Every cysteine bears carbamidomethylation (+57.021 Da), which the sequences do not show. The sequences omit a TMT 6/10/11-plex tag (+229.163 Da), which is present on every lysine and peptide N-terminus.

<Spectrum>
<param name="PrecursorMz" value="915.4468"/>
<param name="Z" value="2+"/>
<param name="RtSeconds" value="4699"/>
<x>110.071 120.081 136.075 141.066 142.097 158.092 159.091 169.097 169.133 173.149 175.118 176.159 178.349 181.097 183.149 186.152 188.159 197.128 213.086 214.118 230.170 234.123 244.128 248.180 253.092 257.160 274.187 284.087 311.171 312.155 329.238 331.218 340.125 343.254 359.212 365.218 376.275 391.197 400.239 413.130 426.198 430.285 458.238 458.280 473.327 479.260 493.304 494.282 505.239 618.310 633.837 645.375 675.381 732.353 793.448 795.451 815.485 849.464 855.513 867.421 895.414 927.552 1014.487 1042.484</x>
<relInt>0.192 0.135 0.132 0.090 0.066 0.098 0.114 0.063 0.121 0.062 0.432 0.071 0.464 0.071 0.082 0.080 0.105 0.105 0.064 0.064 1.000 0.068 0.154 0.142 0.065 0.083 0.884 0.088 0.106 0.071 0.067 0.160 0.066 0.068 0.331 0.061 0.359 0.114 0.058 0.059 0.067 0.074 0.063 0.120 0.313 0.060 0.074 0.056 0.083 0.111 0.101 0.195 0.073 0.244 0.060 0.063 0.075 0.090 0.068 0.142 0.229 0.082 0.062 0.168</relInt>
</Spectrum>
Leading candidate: EVCNYFWNVDVR (prob. 99%)
Mods: only the fixed ones
Chemical formula: C80[13C]4H121N20[15N]O23S
Calculated mass: 1828.8769 Da
Precursor mass error: +1.1 ppm
Share of listed intensity explained: 49%
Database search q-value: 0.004
Precursor neutral mass: 1828.879 Da
Termini: one end was not made by the enzyme
Order not fixed by the main ion series: W7-D10
Peaks accounted for:
230.170 → cleaved tag
274.187 → y2
175.118 → y1
359.212 → b1
732.353 → b4
895.414 → b5
1042.484 → b6
331.218 → a1
867.421 → a5
120.081 → Imm-F
136.075 → Imm-Y
458.280 → b2
159.091 → Imm-W
618.310 → b3
158.092 → y1-NH3
257.160 → y2-NH3
430.285 → a2
1014.487 → a6

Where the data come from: The study covers Homo sapiens and Mus musculus. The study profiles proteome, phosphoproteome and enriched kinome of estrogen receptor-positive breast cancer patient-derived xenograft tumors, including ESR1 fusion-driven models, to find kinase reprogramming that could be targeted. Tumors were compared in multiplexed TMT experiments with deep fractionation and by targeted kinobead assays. Experimental condition: material: patient-derived xenograft tumor; clinical group: ER-positive breast cancer; fraction: 05. enzyme=trypsin. Acquisition details: instrument LTQ Orbitrap, fragmentation HCD.